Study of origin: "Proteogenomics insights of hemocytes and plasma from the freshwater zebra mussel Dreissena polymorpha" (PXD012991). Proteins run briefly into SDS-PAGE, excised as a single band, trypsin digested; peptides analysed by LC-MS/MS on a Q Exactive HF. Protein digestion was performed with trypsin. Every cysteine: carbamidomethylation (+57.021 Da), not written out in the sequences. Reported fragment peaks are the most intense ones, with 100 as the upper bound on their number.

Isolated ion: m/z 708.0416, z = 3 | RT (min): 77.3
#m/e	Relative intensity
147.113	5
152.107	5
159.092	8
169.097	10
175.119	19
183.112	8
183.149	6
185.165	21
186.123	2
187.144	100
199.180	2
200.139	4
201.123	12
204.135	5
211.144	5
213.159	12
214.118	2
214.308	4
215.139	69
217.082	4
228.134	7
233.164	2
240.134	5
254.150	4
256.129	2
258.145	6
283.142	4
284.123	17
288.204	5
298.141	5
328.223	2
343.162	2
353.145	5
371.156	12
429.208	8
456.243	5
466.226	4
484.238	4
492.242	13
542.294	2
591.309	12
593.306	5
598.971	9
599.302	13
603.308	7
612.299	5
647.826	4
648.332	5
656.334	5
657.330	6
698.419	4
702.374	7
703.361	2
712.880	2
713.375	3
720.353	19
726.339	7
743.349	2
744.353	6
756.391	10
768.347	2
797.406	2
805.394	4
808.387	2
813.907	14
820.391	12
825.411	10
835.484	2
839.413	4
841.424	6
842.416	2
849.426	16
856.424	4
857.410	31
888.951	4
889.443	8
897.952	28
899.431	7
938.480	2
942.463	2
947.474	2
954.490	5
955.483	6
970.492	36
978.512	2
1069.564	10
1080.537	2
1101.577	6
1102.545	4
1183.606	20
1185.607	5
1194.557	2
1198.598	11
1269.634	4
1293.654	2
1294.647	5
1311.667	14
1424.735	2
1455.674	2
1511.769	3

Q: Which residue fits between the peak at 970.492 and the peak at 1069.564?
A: Observed difference: 99.072. Matching residue: valine (V). Residue mass: 99.068.

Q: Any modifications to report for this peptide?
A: None.

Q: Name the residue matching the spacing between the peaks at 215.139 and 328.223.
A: For a gap of 113.084, the match is leucine or isoleucine (L/I), with residue mass 113.084.

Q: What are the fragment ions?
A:
175.12: y1
492.24: y4
591.31: y5
720.35: y6
857.41: y7
429.21: y7^2
970.49: y8
1069.56: y9
1183.61: y10
1311.67: y11
656.33: y11^2
1424.74: y12
712.88: y12^2
1511.77: y13
756.39: y13^2
813.91: y14^2
849.43: y15^2
897.95: y16^2
598.97: y16^3
954.49: y17^2
215.14: b2
328.22: b3
1293.65: y11-H2O
1294.65: y11-NH3
647.83: y11-NH3^2
805.39: y14-NH3^2
888.95: y16-H2O^2
889.44: y16-NH3^2
187.14: a2
702.37: parent-NH3^3
169.10: internal PA
183.11: internal SL-H2O
183.15: internal LP-CO
185.17: internal VL-CO
186.12: internal NV-CO
201.12: internal SL
211.14: internal LP
213.16: internal VL
214.12: internal NV
284.12: internal PAD
371.16: internal PADS
484.24: internal PADSL
612.30: internal PADSLQ
599.30: y16^3+i
648.33: y11-NH3^2+i
713.38: y12^2+i

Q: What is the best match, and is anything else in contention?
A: TILPADSLQNVLHEVSTER
Confidence: 0.99
Alternative assignments: nothing close